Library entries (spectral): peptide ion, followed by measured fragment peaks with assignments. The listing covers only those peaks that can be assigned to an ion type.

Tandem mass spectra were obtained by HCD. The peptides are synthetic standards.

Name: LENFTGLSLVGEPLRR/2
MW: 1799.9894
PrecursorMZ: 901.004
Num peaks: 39
112.0867 14 immonium R-NH3
120.0805 21 immonium F
175.1192 100 y1
215.1387 25 a2
234.1234 18 NF-CO internal
243.1337 53 b2
244.0926 11 EN internal
262.1184 16 NF internal
345.1575 9 NFT-H2O internal
357.1770 62 b3
363.1672 13 NFT internal
524.3339 44 y4-NH3
541.3583 76 y4
570.3525 11 y10 2+
598.8602 17 y11 2+
645.2977 11 b6-NH3
649.3820 17 y12 2+
710.3937 61 y6-NH3
722.9182 23 y13 2+
727.4224 18 y6
771.4233 12 y14-NH3 2+
771.9286 14 y14-NH3 2+ 13C
779.9410 94 y14 2+
809.4697 33 y7-NH3
826.4957 15 y7
844.4459 21 y15 2+
891.9998 46 parent-H2O 2+
892.4966 65 parent-NH3 2+
922.5515 17 y8-NH3
1009.5811 39 y9-NH3
1026.6033 21 y9
1122.6638 10 y10-NH3
1179.6897 35 y11-NH3
1196.7074 13 y11
1280.7311 31 y12-NH3
1297.7706 12 y12
1427.8063 9 y13-NH3
1626.8966 16 b15
1627.8892 20 b15 13C
Estimated confidence: 99%

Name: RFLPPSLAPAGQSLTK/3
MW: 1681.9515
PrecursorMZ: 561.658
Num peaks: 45
120.0811 15 immonium F
129.1025 38 y1-H2O
130.0864 9 y1-NH3
141.1025 22 AP-CO internal
147.1130 16 y1
169.0974 18 AP internal
173.1290 5 SL-CO internal
183.1492 6 LP-CO internal
186.0870 4 GQ internal
201.1233 8 SL internal
211.1446 4 LP internal
215.1395 5 LT internal
226.1192 10 PAG internal
230.1495 5 y2-H2O
240.1344 4 APA internal
248.1604 16 y2
255.1091 5 GQS-H2O internal
257.6605 12 b4 2+
264.1344 13 PPS-H2O internal
273.1205 6 GQS internal
282.1463 4 PPS internal
304.1758 6 b2
340.6969 6 b6-H2O 2+
354.1773 19 PAGQ internal
361.2466 6 y3
389.2655 10 a3
401.2271 39 y8 2+
417.2612 68 b3
441.2084 11 PAGQS internal
448.2780 17 y4
514.3168 5 b4
554.2943 6 PAGQSL internal
576.3422 4 y5
633.3577 38 y6
670.4056 21 a6
680.3881 100 b6-H2O
686.3829 4 y7-H2O
698.3993 87 b6
704.3940 47 y7
783.4885 53 a7
801.4475 74 y8
811.4841 38 b7
854.5263 48 a8
872.4864 8 y9
882.5212 21 b8
Estimated confidence: 99%

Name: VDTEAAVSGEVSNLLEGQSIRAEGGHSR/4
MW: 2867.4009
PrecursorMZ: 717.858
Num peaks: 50
187.1079 6 a2
215.1028 13 b2
231.0977 4 TE internal
274.1035 5 SGE internal
302.1346 4 TEA internal
316.1506 5 b3
373.1719 9 TEAA internal
417.1623 6 DTEA internal
427.1827 5 b4-H2O
435.2217 3 y8 2+
445.1918 5 b4
498.2204 4 b5-H2O
499.5910 4 y14 3+
516.2297 8 b5
535.2778 5 y10 2+
569.2571 7 b6-H2O
587.2676 23 b6
599.3089 4 y11 2+
604.3102 5 y17 3+
627.8192 42 y12 2+
637.3340 5 y18 3+
668.3242 7 b7-H2O
686.3361 23 b7
692.3405 73 y13 2+
699.3546 12 y20 3+
713.3582 8 parent-H2O 4+
713.6057 12 parent-NH3 4+
713.8560 13 parent-NH3 4+ 13C
728.3654 27 y21 3+
748.8826 100 y14 2+
761.3884 19 y22 3+
773.3684 4 b8
785.0676 12 y23 3+
805.4248 19 y15 2+
808.7465 12 y24 3+
851.7611 4 y25 3+
862.4461 22 y16 2+
885.4426 6 y26 3+
897.4506 8 y17-NH3 2+
905.9623 46 y17 2+
941.4214 4 b10-H2O
955.4966 13 y18 2+
959.4317 10 b10
1020.0185 3 y19 2+
1048.5297 8 y20 2+
1058.4995 4 b11
1092.0447 17 y21 2+
1141.5775 3 y22 2+
1259.5723 4 b13
1372.6655 3 b14
Estimated confidence: 98%